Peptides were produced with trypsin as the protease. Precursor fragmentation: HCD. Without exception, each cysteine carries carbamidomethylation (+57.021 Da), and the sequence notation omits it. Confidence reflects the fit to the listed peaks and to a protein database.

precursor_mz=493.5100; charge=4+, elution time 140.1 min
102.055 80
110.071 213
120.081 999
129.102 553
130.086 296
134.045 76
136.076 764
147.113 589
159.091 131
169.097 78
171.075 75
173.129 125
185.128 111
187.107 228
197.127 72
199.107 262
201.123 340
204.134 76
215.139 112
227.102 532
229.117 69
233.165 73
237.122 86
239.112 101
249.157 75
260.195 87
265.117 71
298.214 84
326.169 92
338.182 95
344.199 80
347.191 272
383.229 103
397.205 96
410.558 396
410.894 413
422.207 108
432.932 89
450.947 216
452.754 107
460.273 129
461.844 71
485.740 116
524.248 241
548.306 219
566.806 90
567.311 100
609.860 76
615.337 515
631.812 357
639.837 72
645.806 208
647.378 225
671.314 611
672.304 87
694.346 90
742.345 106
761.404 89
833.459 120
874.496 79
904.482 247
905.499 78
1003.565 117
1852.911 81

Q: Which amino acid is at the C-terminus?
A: Lysine [K].

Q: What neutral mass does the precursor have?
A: 1970.011 Da, which is the difference m/z − 1.00728 multiplied by 4.

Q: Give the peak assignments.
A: 102.055 [immonium E], 110.071 [immonium H], 120.081 [immonium F], 129.102 [y(1)-H2O], 130.086 [y(1)-NH3], 147.113 [y(1)], 159.091 [immonium W], 169.097 [internal-AP], 173.129 [internal-VT-CO], 187.107 [y(2)-NH3], 199.107 [internal-PE-CO], 201.123 [internal-VT], 204.134 [y(2)], 227.102 [internal-PE], 229.117 [internal-EV], 239.112 [b(2)], 326.169 [internal-PEV], 338.182 [b(3)], 397.205 [internal-APEV], 410.558 [y(11)^3], 410.894 [y(11)^3 M+1], 452.754 [y(8)^2], 524.248 [b(5)], 548.306 [y(5)], 566.806 [y(10)^2], 567.311 [y(10)^2 M+1], 615.337 [y(11)^2], 647.378 [y(6)], 671.314 [b(6)], 742.345 [b(7)], 833.459 [y(7)], 904.482 [y(8)], 1003.565 [y(9)], 1852.911 [y(17)-NH3]

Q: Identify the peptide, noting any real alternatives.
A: THVADFAPEVAWVTRSGK
Est. probability: 99%
Next best: n/a

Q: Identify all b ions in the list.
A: b2, b3, b5, b6 and b7.

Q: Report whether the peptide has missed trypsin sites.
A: Uncut after R15; total 1.